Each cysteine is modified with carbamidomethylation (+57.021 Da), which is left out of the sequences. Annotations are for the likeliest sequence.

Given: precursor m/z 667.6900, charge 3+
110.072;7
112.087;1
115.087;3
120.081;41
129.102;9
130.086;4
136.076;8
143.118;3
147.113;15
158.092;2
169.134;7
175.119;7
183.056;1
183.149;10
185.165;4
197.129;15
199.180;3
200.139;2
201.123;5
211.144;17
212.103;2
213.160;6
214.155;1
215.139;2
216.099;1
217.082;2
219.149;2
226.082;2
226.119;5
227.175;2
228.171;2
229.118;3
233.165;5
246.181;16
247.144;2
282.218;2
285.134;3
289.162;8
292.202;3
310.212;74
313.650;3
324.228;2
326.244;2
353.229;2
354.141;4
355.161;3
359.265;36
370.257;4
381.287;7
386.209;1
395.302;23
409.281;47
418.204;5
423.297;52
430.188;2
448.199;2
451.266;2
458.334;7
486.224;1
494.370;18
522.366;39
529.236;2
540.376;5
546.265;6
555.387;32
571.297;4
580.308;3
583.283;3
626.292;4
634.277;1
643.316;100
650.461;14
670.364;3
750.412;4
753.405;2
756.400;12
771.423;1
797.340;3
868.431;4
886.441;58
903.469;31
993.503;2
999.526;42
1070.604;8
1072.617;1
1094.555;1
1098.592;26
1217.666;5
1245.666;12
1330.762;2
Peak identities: 175.119: y1 +R, 289.162: y3 +GG, 418.204: y4 +E, 546.265: y5 +Q, 643.316: y6 +P, 756.400: y7 +L, 903.469: y8 +F, 353.229: b3 +RPV, 571.297: b4 +W[+31.9898], 670.364: b5 +V, 386.209: b6(2+) +T, 886.441: b7 +D, 999.526: b8 +L, 1098.592: b9 +V, 1245.666: b10 +F, 158.092: y1-17, 529.236: y5-17, 626.292: y6-17, 313.650: y6-17(2+), 753.405: b6-18, 868.431: b7-18, 1070.604: a9, 1217.666: a10, 355.161: internal-PQE, 112.087: imm. R-17, 120.081: imm. F
Proposed sequence: RPVW[+31.9898]VTDLVFLPQEGGR [90%]
Modified residues: dioxidation on W4 | Monoisotopic mass: 2000.0480 Da | Precursor mass error: +0.1 ppm | Share of listed intensity explained: 41% | Cleavages seen: 13 of 16 | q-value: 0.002 | Measured neutral mass: 2000.048 Da | Order not shown by the fragments: R1-V3

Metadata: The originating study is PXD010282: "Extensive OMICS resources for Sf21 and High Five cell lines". The study's record names Spodoptera frugiperda and Trichoplusia ni. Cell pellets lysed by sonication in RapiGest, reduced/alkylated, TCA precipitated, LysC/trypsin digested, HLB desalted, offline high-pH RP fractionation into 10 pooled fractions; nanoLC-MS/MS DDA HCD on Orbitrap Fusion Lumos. Experimental condition: strain: Sf21; material: cells; extract: tryptic peptides, high pH reversed-phase prefractionated; method: MaxQuant Andromeda peak list, HCD FTMS. The peptides come from proteins digested with trypsin. Where isotope peaks gave a fragment's charge, it was converted to its singly charged m/z.